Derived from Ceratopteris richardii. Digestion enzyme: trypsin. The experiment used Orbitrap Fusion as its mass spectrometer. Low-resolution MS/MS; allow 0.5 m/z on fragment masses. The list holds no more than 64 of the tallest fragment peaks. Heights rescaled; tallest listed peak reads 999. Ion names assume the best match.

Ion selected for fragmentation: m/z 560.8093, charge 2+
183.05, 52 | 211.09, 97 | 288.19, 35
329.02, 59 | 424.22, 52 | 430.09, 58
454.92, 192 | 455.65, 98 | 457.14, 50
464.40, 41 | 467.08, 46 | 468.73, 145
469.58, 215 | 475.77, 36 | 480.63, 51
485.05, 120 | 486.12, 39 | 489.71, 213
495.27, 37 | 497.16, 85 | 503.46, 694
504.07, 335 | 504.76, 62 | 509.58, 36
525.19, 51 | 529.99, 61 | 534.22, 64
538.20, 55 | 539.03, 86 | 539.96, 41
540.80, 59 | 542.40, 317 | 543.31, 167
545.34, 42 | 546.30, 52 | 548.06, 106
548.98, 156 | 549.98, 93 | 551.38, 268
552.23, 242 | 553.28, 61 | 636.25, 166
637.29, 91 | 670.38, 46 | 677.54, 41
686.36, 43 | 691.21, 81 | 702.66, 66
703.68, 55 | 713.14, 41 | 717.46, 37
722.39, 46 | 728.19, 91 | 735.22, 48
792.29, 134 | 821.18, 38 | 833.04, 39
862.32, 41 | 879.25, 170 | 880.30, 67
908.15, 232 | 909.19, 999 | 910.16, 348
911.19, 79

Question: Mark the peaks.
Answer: [(288.19, "y2"), (329.02, "b4"), (457.14, "a6"), (467.08, "b6-H2O"), (485.05, "b6"), (486.12, "b6 iso1"), (489.71, "y9²⁺"), (538.20, "b7-H2O"), (548.06, "y4-NH3"), (636.25, "y5"), (637.29, "y5 iso1"), (670.38, "b8"), (735.22, "y6"), (792.29, "y7"), (862.32, "y8-NH3"), (879.25, "y8"), (880.30, "y8 iso1")]

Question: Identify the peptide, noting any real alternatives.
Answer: AAVSGVANYLR
Match probability: 99%

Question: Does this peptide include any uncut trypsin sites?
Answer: It has none.

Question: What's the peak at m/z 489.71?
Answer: For m/z 489.71, the assignment is y9²⁺: the last 9 residues (VSGVANYLR), charge 2+.

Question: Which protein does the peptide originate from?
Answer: Phosphoglycerate mutase (KP509_33G030600, A0A8T2QPC8), residues 194 to 204.

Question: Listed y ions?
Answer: y2, y5, y6, y7, y8 and y9.